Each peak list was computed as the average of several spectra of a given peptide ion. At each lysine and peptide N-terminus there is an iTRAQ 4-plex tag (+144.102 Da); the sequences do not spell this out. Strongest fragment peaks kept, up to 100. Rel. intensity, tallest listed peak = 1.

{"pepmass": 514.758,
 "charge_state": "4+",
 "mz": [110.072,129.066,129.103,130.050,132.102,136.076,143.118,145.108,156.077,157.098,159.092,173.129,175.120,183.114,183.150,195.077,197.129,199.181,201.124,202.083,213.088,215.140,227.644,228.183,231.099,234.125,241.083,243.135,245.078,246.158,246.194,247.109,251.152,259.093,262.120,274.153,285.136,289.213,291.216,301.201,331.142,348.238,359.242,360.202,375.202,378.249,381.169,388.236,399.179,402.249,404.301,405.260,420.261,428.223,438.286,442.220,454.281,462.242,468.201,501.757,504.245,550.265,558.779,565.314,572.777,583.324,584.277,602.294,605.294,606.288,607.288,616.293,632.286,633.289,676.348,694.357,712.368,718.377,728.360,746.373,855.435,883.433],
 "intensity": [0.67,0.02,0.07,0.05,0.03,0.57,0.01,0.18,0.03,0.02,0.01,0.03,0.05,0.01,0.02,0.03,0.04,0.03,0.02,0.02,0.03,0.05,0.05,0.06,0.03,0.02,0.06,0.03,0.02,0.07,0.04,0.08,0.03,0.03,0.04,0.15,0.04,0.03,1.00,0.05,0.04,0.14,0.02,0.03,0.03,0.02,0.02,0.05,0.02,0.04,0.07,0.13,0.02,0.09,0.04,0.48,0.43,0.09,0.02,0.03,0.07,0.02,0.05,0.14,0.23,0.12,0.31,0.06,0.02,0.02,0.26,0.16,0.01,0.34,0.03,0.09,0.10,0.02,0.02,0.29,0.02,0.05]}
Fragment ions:
| m/z | ion |
|---|---|
| 291.216 | y1 |
| 110.072 | imm H |
| 136.076 | imm Y |
| 442.220 | b6++ |
| 454.281 | y2 |
| 633.289 | b4 |
| 746.373 | b5 |
| 607.288 | b9-H2O++ |
| 572.777 | b8++ |
| 145.108 | whole tag |
| 616.293 | b9++ |
| 274.153 | b1 |
| 565.314 | y3-H2O |
| 583.324 | y3 |
| 712.368 | y4 |
| 462.242 | FNSI internal |
| 694.357 | y4-H2O |
| 504.245 | b3 |
| 246.158 | a1 |
| 241.083 | EE-H2O internal |
| 215.140 | EI-CO internal |
| 227.644 | y2++ |
| 883.433 | b6 |
| 285.136 | HF internal |
| 262.120 | FN internal |
| 259.093 | EE internal |
| 251.152 | IH internal |
| 231.099 | TE internal |
| 243.135 | EI internal |
| 375.202 | b2 |
| 173.129 | SI-CO internal |
| 213.088 | TE-H2O internal |
| 718.377 | a5 |
| 605.294 | a4 |
| 202.083 | NS internal |
| 855.435 | a6 |
| 234.125 | FN-CO internal |
| 399.179 | HFN internal |
| 201.124 | SI internal |
| 728.360 | b5-H2O |
| 606.288 | a4 isotope |
| 183.114 | SI-H2O internal |
Interpretation: ETEEIHFNSIEEYK
P(correct): 99%
Mods: only the fixed ones
Backbone bonds with an ion: 12 of 13

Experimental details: This one is from Plasmodium falciparum. Fragmentation = HCD.